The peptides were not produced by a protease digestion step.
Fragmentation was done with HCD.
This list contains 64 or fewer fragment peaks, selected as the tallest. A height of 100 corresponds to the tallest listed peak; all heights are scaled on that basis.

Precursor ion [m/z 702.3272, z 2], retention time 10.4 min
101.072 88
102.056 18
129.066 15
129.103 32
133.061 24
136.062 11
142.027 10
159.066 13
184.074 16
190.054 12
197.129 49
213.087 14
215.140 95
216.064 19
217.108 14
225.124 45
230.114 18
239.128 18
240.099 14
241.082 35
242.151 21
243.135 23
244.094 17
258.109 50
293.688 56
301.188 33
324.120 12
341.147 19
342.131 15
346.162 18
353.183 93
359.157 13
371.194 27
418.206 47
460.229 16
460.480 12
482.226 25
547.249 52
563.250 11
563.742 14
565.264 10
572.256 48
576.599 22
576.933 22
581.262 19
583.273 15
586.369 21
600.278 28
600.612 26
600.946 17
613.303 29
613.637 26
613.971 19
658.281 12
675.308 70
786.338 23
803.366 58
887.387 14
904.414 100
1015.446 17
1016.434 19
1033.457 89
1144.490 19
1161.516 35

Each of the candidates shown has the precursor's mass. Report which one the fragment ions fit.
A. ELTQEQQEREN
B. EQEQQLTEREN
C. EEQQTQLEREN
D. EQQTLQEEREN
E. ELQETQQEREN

E - ELQETQQEREN. In terms of matched b and y ions, the counts are 8 for A, 4 for B, 3 for C, 4 for D and 11 for E.

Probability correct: 0.99
Annotated peaks: {"101.072": "imm Q", "102.056": "a1", "133.061": "y1", "215.140": "a2", "225.124": "b2-H2O", "230.114": "internal TQ", "240.099": "internal QE-H2O", "242.151": "internal LQ", "243.135": "b2", "244.094": "y2-H2O", "258.109": "internal QE", "341.147": "internal QET-H2O", "353.183": "b3-H2O", "359.157": "internal QET", "371.194": "b3", "418.206": "y3", "482.226": "b4-H2O", "547.249": "y4", "572.256": "y9-H2O^2", "581.262": "y9^2", "583.273": "b5-H2O", "658.281": "y5-NH3", "675.308": "y5", "786.338": "y6-NH3", "803.366": "y6", "887.387": "y7-NH3", "904.414": "y7", "1015.446": "y8-H2O", "1016.434": "y8-NH3", "1033.457": "y8", "1144.490": "y9-NH3", "1161.516": "y9"}